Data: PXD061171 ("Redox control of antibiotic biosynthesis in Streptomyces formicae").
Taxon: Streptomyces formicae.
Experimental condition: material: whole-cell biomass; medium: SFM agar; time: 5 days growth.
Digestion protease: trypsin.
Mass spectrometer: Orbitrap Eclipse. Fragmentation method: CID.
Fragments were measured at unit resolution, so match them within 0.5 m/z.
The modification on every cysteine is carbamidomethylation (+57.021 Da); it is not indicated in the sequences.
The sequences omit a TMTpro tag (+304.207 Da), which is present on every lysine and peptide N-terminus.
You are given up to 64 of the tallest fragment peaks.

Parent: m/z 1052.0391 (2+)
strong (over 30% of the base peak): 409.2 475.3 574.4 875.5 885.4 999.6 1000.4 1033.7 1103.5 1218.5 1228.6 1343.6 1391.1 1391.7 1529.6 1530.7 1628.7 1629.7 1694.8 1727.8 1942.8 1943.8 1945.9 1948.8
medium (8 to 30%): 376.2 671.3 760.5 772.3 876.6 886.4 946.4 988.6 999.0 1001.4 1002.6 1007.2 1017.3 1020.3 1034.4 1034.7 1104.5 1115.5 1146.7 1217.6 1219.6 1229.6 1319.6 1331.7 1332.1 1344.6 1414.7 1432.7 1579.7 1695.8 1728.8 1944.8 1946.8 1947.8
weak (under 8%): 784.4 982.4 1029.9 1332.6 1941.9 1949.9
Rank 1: AVVWDIDDTIFDYAR (99%)
Modified residues: only the fixed ones; Elemental formula: C91[13C]7H144N20[15N]2O29; Precursor error: -0.4 ppm; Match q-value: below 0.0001; Protein's organism: Streptomyces formicae
Peak assignments: 409.2 is y3 | 671.3 is y5 | 784.4 is y6 | 885.4 is y7 | 1000.4 is y8 | 1115.5 is y9 | 1228.6 is y10 | 1343.6 is y11 | 1529.6 is y12 | 1628.7 is y13 | 1727.8 is y14 | 376.2 is b1 | 475.3 is b2 | 574.4 is b3 | 760.5 is b4 | 875.5 is b5 | 988.6 is b6 | 1103.5 is b7 | 1218.5 is b8 | 1319.6 is b9 | 1432.7 is b10 | 1579.7 is b11 | 1694.8 is b12 | 982.4 is y8-H2O | 1414.7 is b10-H2O | 876.6 is b5 iso1 | 886.4 is y7 iso1 | 1001.4 is y8 iso1 | 1104.5 is b7 iso1 | 1219.6 is b8 iso1 | 1229.6 is y10 iso1 | 1344.6 is y11 iso1 | 1530.7 is y12 iso1 | 1629.7 is y13 iso1 | 1695.8 is b12 iso1 | 1728.8 is y14 iso1